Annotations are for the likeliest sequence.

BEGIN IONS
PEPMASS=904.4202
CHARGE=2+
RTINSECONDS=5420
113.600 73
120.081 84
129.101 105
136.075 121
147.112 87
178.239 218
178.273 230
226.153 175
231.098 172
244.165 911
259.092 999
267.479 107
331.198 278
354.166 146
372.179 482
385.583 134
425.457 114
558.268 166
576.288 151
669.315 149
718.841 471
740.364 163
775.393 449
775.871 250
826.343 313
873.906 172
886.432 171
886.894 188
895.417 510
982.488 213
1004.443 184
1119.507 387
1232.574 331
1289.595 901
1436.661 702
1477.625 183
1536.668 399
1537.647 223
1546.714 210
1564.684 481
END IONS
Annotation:
* 147.112 = y1
* 244.165 = y2
* 331.198 = y3
* 576.288 = y6
* 982.488 = y10
* 1119.507 = y11
* 1232.574 = y12
* 1289.595 = y13
* 1436.661 = y14
* 718.841 = y14^2
* 775.393 = y15^2
* 259.092 = b2
* 372.179 = b3
* 826.343 = b7
* 1477.625 = b14
* 1564.684 = b15
* 129.101 = y1-H2O
* 226.153 = y2-H2O
* 354.166 = b3-H2O
* 231.098 = a2
* 895.417 = parent-H2O^2
* 120.081 = Imm-F
* 136.075 = Imm-Y
Candidate peptides: {"EEIFGLDTYAAGSTSPK with a sodium ion in place of a proton (+21.982 Da); the site is not settled": "good"}
Measured neutral mass: 1806.826 Da

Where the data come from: Experimental condition: organism: Saccharomyces cerevisiae. The protein sample was treated with trypsin for digestion. Fragmentation | HCD.